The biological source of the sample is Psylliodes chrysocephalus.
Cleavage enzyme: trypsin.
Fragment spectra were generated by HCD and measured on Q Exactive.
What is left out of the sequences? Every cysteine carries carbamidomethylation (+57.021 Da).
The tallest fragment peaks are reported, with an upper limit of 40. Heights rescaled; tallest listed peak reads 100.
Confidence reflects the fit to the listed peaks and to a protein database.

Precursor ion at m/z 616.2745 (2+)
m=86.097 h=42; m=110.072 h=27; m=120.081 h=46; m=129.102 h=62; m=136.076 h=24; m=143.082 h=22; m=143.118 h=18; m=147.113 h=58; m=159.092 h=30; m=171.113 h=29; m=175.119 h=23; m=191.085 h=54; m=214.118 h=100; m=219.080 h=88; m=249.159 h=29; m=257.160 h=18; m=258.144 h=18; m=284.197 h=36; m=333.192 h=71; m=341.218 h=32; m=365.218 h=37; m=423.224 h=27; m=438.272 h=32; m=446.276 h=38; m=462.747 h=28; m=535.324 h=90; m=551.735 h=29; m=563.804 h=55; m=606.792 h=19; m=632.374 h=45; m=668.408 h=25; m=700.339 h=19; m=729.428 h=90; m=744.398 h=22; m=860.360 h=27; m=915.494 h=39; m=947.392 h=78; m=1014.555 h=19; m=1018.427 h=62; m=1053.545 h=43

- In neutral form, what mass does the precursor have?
  1230.534 Da. Working: subtract the proton mass 1.00728 from the m/z, then multiply by 2.

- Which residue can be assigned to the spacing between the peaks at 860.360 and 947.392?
  The observed gap, 87.032, agrees with the residue mass of serine (S), 87.032.

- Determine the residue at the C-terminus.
  Lysine, K.

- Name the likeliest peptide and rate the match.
  #1 GGVASCNYFEK, 0.99

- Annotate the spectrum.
  214.118 = b3, 947.392 = y7, 129.102 = y1-H2O, 1018.427 = y8, 147.113 = y1, 120.081 = imm. F, 860.360 = y6, 423.224 = y3, 136.076 = imm. Y, 258.144 = y2-H2O
Another precursor seems to contribute: SMVDAPPPPPPK, charge 2, m/z 616.82; its peaks: 219.080 = b2, 341.218 = y3, 438.272 = y4, 535.324 = y5, 632.374 = y6, 729.428 = y7, 915.494 = y9, 1014.555 = y10